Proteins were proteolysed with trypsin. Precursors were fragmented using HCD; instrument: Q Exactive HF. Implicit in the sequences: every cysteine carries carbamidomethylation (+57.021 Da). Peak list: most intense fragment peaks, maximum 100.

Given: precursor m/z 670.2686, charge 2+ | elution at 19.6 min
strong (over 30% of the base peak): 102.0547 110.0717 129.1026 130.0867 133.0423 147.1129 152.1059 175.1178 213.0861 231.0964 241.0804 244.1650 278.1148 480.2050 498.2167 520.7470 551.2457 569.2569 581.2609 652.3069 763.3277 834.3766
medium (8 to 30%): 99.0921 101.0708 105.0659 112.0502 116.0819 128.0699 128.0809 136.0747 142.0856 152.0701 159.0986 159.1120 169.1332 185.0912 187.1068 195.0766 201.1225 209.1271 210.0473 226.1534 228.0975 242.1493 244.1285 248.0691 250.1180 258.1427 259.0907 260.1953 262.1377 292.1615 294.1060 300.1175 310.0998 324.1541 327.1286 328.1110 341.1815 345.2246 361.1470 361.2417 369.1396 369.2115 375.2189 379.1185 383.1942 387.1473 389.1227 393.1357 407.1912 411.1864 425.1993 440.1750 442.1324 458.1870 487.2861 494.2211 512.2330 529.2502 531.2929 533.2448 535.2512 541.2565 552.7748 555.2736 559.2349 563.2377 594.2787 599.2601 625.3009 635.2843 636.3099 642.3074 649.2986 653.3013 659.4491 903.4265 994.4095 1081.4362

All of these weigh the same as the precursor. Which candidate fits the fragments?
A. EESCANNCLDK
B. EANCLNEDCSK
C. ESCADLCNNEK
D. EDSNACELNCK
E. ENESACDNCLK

Answer: A, EESCANNCLDK. b and y ion matches: 10 for A, 1 for B, 1 for C, 1 for D and 3 for E.

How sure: 99%
Annotated peaks: {"y1": 147.1129, "y2": 262.1377, "y3": 375.2189, "y4": 535.2512, "y5": 649.2986, "y6": 763.3277, "y7": 834.3766, "y8": 994.4095, "y9": 1081.4362, "b2": 259.0907, "y1-H2O": 129.1026, "y1-NH3": 130.0867, "y2-H2O": 244.1285, "b2-H2O": 241.0804, "b3-H2O": 328.1110, "a1": 102.0547, "a2": 231.0964, "internal NNC": 389.1227, "imm(C(cam))": 133.0423}